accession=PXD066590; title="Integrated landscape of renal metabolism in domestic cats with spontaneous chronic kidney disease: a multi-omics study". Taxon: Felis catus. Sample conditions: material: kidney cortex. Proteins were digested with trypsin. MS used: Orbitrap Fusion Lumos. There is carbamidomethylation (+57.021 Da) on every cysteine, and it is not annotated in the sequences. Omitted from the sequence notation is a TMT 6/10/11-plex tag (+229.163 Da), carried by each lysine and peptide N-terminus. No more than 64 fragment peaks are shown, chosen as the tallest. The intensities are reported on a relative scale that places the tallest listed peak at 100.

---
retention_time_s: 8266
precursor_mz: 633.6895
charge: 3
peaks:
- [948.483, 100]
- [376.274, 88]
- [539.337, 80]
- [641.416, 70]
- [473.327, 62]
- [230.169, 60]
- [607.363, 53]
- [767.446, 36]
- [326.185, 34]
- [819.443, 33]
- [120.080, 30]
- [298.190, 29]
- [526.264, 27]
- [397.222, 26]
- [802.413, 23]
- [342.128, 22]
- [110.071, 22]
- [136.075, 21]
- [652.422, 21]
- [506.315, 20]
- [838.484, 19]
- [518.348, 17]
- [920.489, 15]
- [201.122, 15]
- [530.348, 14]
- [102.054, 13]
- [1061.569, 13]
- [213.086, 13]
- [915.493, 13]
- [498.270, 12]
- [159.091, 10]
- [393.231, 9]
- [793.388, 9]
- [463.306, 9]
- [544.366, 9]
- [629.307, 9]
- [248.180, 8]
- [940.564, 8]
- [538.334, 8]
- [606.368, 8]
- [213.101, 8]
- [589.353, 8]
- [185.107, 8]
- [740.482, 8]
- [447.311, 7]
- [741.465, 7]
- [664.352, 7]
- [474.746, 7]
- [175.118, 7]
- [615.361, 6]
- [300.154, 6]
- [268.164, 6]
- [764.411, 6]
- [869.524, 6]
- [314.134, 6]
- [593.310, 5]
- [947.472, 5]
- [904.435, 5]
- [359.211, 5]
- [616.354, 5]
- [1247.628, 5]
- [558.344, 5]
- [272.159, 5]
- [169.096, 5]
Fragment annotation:
* 376.27 = y1
* 539.34 = y2
* 652.42 = y3
* 767.45 = y4
* 838.48 = y5
* 393.23 = b1
* 506.32 = b2
* 607.36 = b3
* 819.44 = b5
* 948.48 = b6
* 1061.57 = b7
* 1247.63 = b9
* 589.35 = b3-H2O
* 920.49 = a6
* 213.09 = PD internal
* 300.15 = LAN[+0.9840] internal
* 314.13 = TPD internal
* 342.13 = PDE internal
* 102.05 = immonium E
* 136.08 = immonium Y
* 230.17 = intact tag
Peptide: YITPDELAN[+0.9840]LYK (near certain, 99%)
Elemental formula: C83[13C]8H141N15[15N]2O26
Source protein: phosphopyruvate hydratase (ENO1, A0ABI8AHC4)
Residues: 270-281
Observed mass: 1898.047 Da